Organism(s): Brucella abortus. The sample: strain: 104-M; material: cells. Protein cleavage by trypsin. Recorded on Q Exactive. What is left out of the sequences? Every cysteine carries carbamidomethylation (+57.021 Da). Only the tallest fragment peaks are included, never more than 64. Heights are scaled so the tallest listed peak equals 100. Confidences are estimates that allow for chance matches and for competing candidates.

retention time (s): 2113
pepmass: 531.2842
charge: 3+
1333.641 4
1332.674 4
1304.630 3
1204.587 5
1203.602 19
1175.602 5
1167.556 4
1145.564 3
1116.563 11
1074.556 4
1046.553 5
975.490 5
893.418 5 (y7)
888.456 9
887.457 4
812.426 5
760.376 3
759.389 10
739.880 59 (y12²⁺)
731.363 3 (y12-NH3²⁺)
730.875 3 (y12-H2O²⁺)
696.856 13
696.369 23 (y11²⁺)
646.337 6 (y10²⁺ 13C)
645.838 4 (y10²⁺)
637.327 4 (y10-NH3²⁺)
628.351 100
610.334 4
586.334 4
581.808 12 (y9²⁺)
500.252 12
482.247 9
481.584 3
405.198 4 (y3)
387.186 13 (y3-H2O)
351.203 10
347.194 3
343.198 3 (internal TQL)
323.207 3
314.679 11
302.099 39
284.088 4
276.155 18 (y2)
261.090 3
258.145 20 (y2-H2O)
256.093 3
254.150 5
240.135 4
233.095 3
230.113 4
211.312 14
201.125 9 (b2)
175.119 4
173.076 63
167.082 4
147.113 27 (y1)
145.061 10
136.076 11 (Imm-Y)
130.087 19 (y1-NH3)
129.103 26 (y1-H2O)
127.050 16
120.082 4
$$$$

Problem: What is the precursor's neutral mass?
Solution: The calculation (m/z − 1.00728) × 3 returns 1590.831 Da.

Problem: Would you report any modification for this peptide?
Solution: None.

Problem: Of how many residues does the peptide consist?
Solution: It has 13 residues.

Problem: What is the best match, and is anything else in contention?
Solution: ISTQLRPEYVEEK (99%)

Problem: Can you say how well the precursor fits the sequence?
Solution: The mass error is +3.4 ppm, as the calculated m/z is 531.2824.

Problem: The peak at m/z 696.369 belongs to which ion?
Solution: Peak at m/z 696.369, assigned y11²⁺: the last 11 residues (TQLRPEYVEEK), charge 2+.

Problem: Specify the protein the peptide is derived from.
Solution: LPS export ABC transporter permease LptG (BruAb1_0705, Q57E54), residues 230 to 242.

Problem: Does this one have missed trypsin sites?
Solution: The peptide contains none.